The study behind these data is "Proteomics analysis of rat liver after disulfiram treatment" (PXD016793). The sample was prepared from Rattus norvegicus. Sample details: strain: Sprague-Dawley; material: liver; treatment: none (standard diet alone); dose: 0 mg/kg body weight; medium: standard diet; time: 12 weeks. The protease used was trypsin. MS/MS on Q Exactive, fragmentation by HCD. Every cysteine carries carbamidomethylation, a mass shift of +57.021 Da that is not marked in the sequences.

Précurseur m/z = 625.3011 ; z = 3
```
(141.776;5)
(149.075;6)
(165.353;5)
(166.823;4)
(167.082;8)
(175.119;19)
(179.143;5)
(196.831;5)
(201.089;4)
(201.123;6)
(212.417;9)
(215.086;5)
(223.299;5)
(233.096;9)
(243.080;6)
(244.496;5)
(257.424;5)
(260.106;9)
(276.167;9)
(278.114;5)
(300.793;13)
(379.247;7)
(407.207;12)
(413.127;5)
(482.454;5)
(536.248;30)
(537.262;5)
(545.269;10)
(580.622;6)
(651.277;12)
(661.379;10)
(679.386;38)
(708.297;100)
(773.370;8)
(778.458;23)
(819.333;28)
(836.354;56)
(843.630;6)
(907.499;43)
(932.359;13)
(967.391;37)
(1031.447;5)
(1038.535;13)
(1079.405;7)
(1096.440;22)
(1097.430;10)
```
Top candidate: KIHGGSVVEMQGDEMTR
Match confidence: 99%
Formula: C76H128N24O27S2
Precursor mass error: -0.4 ppm
Explained intensity: 74%
Backbone bonds with an ion: 11 of 16
Protein match: Isocitrate dehydrogenase [NADP] cytoplasmic (Idh1, P41562)
Protein's organism: Rattus norvegicus
Fragment matches: y1 = 175.12, int(MT-H2O) = 215.09, int(MT) = 233.10, int(MQ) = 260.11, y2 = 276.17, b3 = 379.25, y3 = 407.21, y4 = 536.25, y5 = 651.28, b7-H2O = 661.38, b7 = 679.39, y6 = 708.30, b8 = 778.46, y7-NH3 = 819.33, y7 = 836.35, b9 = 907.50, y8 = 967.39, b10 = 1038.54, y9-NH3 = 1079.41, y9 = 1096.44